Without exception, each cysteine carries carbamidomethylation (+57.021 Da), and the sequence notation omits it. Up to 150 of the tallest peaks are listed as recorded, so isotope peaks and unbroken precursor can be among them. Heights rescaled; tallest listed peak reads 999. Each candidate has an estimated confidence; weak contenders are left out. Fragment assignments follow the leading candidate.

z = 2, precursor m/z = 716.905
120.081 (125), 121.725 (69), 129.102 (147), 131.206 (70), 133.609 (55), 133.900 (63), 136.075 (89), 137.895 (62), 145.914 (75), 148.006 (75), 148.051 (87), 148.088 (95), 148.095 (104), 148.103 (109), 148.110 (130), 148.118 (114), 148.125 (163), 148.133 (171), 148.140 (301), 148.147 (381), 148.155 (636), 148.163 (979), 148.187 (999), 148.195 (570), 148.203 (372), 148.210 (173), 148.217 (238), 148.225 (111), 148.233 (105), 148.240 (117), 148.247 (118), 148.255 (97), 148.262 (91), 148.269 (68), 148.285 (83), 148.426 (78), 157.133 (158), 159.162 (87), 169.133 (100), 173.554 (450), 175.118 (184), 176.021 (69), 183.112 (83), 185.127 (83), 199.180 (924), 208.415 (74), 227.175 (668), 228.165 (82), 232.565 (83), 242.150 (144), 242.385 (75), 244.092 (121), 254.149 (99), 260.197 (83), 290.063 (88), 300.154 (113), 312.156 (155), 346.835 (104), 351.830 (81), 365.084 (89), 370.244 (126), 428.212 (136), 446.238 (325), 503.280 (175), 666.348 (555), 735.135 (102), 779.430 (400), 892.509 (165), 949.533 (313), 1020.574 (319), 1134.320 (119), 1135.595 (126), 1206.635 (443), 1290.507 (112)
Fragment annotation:
| m/z | ion |
|---|---|
| 129.102 | y1-H2O |
| 136.075 | Y immonium |
| 199.180 | a2 |
| 227.175 | b2 |
| 242.150 | AGL internal |
| 244.092 | DAG internal |
| 260.197 | y2 |
| 300.154 | LAD internal |
| 370.244 | y3-H2O |
| 503.280 | y4 |
| 666.348 | y5 |
| 779.430 | y6 |
| 892.509 | y7 |
| 949.533 | y8 |
| 1020.574 | y9 |
| 1135.595 | y10 |
| 1206.635 | y11 |
Potential peptides:
1. ILADAGLLYDQLK 75%
2. LLADAGLLYDQLK 20%
Neutral mass: 1431.795 Da

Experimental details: Protease for the digest: trypsin. Instrument | Orbitrap Fusion.